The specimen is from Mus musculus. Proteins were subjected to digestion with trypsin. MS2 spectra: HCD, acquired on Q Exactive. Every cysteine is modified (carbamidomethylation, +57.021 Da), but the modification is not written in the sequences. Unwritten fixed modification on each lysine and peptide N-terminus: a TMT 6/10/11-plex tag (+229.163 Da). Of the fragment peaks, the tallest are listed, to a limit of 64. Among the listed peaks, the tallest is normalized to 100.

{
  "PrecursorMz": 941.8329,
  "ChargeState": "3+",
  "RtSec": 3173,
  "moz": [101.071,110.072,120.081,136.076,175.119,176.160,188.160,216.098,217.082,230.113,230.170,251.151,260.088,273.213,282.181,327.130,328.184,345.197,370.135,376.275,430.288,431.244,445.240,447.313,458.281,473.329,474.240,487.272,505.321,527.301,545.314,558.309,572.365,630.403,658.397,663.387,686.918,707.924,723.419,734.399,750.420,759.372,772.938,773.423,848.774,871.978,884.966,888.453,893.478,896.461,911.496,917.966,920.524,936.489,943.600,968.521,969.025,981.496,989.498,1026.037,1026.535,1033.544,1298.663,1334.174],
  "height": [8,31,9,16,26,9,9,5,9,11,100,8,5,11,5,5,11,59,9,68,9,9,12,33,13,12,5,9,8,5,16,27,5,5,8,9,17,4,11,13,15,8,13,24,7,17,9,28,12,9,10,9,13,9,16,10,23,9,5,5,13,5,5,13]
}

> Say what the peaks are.
376.275 y(1) +K, 447.313 y(2) +A, 663.387 y(4) +SE, 750.420 y(5) +S, 920.524 y(7) +GI, 968.521 y(16)++, 1026.037 y(17)++ +D, 345.197 b(1) +D, 458.281 b(2) +L, 545.314 b(3) +S, 658.397 b(4) +I, 773.423 b(5) +D, 888.453 b(6) +D, 989.498 b(7) +T, 527.301 b(3)-H2O, 430.288 a(2), 630.403 a(4), 101.071 Imm-Q, 230.170 whole tag

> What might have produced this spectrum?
{"DLSIDDTSQIRVEAMGISSEAK": 0.99}

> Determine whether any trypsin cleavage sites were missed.
Number missed: 1, directly after R11.

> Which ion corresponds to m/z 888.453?
m/z 888.453 is identified as b(6), representing the first 6 residues (DLSIDD), charge 1+.

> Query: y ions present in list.
y1, y2, y4, y5, y7, y16 and y17.

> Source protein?
Titin (Ttn, A2ASS6), residues 13778 to 13799.